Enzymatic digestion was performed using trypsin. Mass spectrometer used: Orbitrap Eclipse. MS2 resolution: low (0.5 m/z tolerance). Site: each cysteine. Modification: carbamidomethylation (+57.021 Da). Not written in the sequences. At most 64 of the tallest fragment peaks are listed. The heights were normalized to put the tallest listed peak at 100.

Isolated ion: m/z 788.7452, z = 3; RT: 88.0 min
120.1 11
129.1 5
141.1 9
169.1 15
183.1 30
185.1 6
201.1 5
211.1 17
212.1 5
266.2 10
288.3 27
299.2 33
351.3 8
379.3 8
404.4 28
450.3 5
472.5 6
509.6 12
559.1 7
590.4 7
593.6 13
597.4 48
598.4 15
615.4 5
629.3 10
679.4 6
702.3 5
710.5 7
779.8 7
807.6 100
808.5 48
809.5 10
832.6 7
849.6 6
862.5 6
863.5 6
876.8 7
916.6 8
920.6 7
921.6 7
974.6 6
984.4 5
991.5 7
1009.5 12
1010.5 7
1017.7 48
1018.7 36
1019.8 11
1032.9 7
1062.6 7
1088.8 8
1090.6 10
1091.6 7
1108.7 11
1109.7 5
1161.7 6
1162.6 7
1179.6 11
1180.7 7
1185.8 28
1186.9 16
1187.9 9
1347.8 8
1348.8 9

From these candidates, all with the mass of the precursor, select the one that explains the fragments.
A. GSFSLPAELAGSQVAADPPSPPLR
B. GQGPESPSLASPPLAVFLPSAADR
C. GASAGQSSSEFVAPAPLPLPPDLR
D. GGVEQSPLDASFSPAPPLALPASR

It's C: GASAGQSSSEFVAPAPLPLPPDLR. Matched fragment ions of the b and y series: 2 for A, 3 for B, 21 for C and 1 for D.

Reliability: near certain, 99%
Assigned peaks:
ion	m/z
y7	807.6
y7 13C	808.5
y9	1017.7
y5	597.4
y9 13C	1018.7
y5++	299.2
y7++	404.4
y11	1185.8
y2	288.3
y11 13C	1186.9
y5 13C	598.4
y11++	593.6
b11	1009.5
y9++	509.6
b12	1108.7
F immonium	120.1
b13	1179.6
y12++ or b8-NH3	629.3
b12-H2O	1090.6
b15	1347.8
y10	1088.8
y6	710.5
b11-H2O	991.5
b13-NH3	1162.6
b13 13C	1180.7
b11 13C	1010.5
b13++	590.4
y8	920.6
b10	862.5
b13-H2O	1161.7
b2	129.1